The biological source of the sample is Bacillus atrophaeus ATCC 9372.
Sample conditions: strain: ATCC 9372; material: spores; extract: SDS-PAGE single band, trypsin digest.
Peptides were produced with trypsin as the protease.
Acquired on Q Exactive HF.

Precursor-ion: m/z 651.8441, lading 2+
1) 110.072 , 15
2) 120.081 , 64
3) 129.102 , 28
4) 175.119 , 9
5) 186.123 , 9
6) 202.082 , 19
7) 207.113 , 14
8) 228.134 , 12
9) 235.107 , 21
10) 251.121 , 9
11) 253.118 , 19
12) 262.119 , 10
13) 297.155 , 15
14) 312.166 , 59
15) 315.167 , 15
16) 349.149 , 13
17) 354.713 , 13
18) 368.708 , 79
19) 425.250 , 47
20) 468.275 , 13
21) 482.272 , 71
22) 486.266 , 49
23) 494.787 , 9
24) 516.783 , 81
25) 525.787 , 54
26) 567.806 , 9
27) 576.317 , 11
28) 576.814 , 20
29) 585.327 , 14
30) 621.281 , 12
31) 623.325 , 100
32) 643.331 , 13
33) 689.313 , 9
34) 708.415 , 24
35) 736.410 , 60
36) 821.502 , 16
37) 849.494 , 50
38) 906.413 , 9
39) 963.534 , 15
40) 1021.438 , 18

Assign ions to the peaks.
ion	m/z
y2 +FS	253.12
b4	486.27
b5 +H	623.33
b5++	312.17
b6 +I	736.41
b6++	368.71
b7 +L	849.49
b7++	425.25
b8 +N	963.53
b8++	482.27
b9++ +S	525.79
y2-H2O	235.11
b9-H2O++	516.78
a6	708.42
a7	821.50
precursor-NH3++	643.33
int. NS	202.08
int. LN	228.13
int. LNS-H2O	297.16
int. LNS	315.17
int. NSF	349.15
H immonium	110.07
F immonium	120.08

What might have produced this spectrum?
{"RLTDHILNSFS": "99%"}

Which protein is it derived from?
Nitroreductase (BATR1942_15900, A0ABN3ZDM7), residues 165 to 175.

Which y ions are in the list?
y2.

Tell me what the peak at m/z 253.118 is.
Identity of m/z 253.118: y2 - the last 2 residues (FS), charge 1+.

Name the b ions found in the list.
b4, b5, b6, b7, b8 and b9.